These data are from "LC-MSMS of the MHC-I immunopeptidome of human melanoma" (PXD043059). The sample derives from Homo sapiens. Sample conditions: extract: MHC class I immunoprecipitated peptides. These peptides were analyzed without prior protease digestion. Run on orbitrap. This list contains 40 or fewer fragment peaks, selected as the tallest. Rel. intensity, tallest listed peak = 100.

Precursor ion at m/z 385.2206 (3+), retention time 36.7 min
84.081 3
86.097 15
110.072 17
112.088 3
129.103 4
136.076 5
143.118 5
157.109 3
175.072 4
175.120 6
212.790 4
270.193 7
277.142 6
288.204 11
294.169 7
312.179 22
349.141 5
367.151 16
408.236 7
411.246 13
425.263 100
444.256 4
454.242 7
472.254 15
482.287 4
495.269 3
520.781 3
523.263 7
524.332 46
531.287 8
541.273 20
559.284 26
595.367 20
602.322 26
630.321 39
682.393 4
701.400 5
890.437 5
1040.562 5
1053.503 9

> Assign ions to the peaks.
| m/z | ion |
|---|---|
| 288.204 | y2 |
| 425.263 | y3 |
| 524.332 | y4 |
| 595.367 | y5 |
| 270.193 | b2 |
| 472.254 | b4 |
| 559.284 | b5 |
| 630.321 | b6 |
| 408.236 | y3-NH3 |
| 454.242 | b4-H2O |
| 541.273 | b5-H2O |
| 444.256 | a4 |
| 531.287 | a5 |
| 175.072 | internal SS |
| 294.169 | internal HR |
| 86.097 | imm(L/I) |
| 110.072 | imm(H) |
| 112.088 | imm(R-NH3) |

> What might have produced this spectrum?
RLDSSAVHRI
Match probability: 0.99

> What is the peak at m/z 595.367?
m/z 595.367 is identified as y5, representing the last 5 residues (AVHRI), charge 1+.

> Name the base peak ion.
The ion observed at m/z 425.263 is y3. It represents the last 3 residues (HRI), charge 1+.

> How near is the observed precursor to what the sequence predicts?
We calculate m/z 385.2194, so the error is +3.1 ppm.